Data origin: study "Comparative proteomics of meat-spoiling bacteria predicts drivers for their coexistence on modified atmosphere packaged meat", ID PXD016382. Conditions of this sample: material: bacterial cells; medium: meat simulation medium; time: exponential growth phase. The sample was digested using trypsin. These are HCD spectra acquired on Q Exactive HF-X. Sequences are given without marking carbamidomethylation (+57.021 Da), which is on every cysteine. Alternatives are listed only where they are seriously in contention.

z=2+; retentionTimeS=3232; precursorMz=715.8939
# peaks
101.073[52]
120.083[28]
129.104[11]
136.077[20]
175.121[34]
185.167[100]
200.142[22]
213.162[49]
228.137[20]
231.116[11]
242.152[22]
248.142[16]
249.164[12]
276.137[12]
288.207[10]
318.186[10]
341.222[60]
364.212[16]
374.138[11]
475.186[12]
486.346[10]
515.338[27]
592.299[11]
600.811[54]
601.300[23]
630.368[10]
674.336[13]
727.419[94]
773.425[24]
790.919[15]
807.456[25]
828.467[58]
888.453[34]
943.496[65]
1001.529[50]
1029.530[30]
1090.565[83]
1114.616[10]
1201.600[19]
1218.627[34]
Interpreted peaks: 175.121: y1 | 288.207: y2 | 515.338: y4 | 630.368: y5 | 727.419: y6 | 364.212: y6^2+ | 828.467: y7 | 943.496: y8 | 1090.565: y9 | 1218.627: y10 | 213.162: b2 | 341.222: b3 | 1201.600: y10-NH3 | 600.811: y10-H2O^2+ | 601.300: y10-NH3^2+ | 185.167: a2 | 200.142: int(NI-CO) | 228.137: int(NI) | 242.152: int(IQ) | 248.142: int(QF-CO) | 276.137: int(QF) | 101.073: Imm-Q | 120.083: Imm-F
ID: VIQFDTPDNILR (secure, 99%)
Mods: none
Calculated mass: 1429.7565 Da
Share of listed intensity explained: 75%
Cleavages seen: 9 of 11
Organism: Carnobacterium maltaromaticum
Observed mass: 1429.773 Da
Likely interfering peptide: IRGESMINAGILDGDDVIVR (3+), giving 486.346: y4 | 674.336: b6 | 773.425: y7 | 888.453: y8 | 1029.530: b10 | 1114.616: y10